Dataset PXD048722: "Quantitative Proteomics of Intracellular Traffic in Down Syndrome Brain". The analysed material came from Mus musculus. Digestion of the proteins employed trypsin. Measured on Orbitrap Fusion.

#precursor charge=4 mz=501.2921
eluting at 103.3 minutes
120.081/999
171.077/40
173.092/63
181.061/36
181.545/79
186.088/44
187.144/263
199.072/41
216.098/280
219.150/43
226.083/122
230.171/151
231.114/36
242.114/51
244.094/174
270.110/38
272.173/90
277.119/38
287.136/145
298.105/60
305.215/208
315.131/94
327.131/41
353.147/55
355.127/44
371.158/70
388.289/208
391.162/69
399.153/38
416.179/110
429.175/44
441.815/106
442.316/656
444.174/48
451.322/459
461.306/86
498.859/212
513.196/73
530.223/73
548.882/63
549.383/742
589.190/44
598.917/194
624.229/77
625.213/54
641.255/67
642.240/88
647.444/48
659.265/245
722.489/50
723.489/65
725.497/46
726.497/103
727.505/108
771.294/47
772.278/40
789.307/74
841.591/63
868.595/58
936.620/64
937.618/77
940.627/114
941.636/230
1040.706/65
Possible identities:
* TNAENEFVTIK(tmtpro)K(tmtpro) | very strong
PTMs: a TMTpro tag on K11 and a TMTpro tag on K12
Formula: C77[13C]14H150N18[15N]4O27
Error: +0.1 ppm
Explained intensity: 65%
Bonds covered: 10 of 11
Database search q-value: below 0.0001
Matched peaks:
imm F	120.081
int NA	186.088
b2-NH3	199.072
b2	216.098
int EN-H2O	226.083
int EN	244.094
b3-NH3	270.110
int EF	277.119
b3	287.136
cleaved tag	305.215
int NAE	315.131
int NEF	391.162
b4-NH3	399.153
b4	416.179
int NAEN	429.175
y2 2+	442.316
int AENE	444.174
y1	451.322
y3 2+	498.859
b5-NH3	513.196
b5	530.223
y4 2+	549.383
y5 2+	598.917
b6-H2O	641.255
b6-NH3	642.240
int TIK(tmtpro)	647.444
b6	659.265
b7-NH3	789.307